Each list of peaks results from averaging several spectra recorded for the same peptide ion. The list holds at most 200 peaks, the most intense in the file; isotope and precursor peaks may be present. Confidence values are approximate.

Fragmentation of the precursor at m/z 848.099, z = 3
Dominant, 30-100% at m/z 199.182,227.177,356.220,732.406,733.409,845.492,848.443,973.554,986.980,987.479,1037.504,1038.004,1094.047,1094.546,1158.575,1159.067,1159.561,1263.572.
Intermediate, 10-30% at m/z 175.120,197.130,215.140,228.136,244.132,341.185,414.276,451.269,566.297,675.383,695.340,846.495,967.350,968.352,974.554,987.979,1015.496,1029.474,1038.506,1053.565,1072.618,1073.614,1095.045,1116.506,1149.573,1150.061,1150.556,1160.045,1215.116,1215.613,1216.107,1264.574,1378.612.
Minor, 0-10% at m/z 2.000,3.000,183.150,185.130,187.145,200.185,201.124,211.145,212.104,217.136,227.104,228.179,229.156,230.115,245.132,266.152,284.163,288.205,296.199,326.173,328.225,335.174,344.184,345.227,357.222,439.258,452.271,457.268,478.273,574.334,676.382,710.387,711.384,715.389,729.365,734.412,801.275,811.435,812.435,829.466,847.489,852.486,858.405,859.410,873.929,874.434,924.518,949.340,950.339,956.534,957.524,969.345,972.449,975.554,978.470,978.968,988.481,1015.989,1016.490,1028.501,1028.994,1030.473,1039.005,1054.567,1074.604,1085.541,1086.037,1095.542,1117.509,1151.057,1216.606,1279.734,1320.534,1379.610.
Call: ILEITPERVIDFSGNYEDYLR
Confidence: 99%
Chemical formula: C115H176N28O37; Monoisotopic mass: 2541.2751 Da; Explained intensity: 66%; From protein: Probable ATP-binding protein YbiT (ybiT, P0A9U3); Position in protein: 505-525; Species: Escherichia coli; Residues whose order the peaks leave open: P6-E7, R8-I10
Fragment ions: 1159.067 -> y19++ 13C | 1158.575 -> y19++ | 199.182 -> a2 | 987.479 -> y16++ 13C | 986.980 -> y16++ | 1159.561 -> y19++ 13C2 | 1038.004 -> y17++ 13C | 227.177 -> b2 | 1037.504 -> y17++ | 1094.546 -> y18++ 13C | 1094.047 -> y18++ | 356.220 -> b3 | 1263.572 -> y10 | 1038.506 -> y17++ 13C2 | 987.979 -> y16++ 13C2 | 1095.045 -> y18++ 13C2 | 451.269 -> y3 | 215.140 -> int. IT | 1215.613 -> y20++ 13C | 1029.474 -> y8 | 175.120 -> y1 | 1150.061 -> y19-H2O++ 13C | 1264.574 -> y10 13C | 1160.045 -> y19++ 13C3 | 1215.116 -> y20++ | 197.130 -> int. IT-H2O | 1149.573 -> y19-H2O++ | 1116.506 -> y9 | 1150.556 -> y19-H2O++ 13C2 | 1216.107 -> y20++ 13C2 | 1378.612 -> y11 | 695.340 -> y5 | 566.297 -> y4 | 710.387 -> int. PERVID | 858.405 -> y6 | 1030.473 -> y8 13C | 1379.610 -> y11 13C | 1095.542 -> y18++ 13C3 | 978.470 -> y16-NH3++ | 326.173 -> int. EIT-H2O | 1117.509 -> y9 13C | 1028.994 -> y17-NH3++ | 988.481 -> y16++ 13C3 | 200.185 -> a2 13C | 1039.005 -> y17++ 13C3 | 1085.541 -> y18-NH3++ | 1279.734 -> b11 | 187.145 -> int. IT-CO | 972.449 -> y7 | 357.222 -> b3 13C | 228.179 -> b2 13C | 457.268 -> int. LEIT | 227.104 -> int. PE | 978.968 -> y16-NH3++ 13C | 873.929 -> y14++ | 1151.057 -> y19-H2O++ 13C3 | 874.434 -> y14++ 13C | 1216.606 -> y20++ 13C3 | 344.184 -> int. EIT | 1028.501 -> y17-H2O++ | 859.410 -> y6 13C | 452.271 -> y3 13C | 1086.037 -> y18-NH3++ 13C | 328.225 -> a3 | 288.205 -> y2 | 711.384 -> int. PERVID 13C

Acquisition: Organism(s): Escherichia coli. Peptides were fragmented with HCD.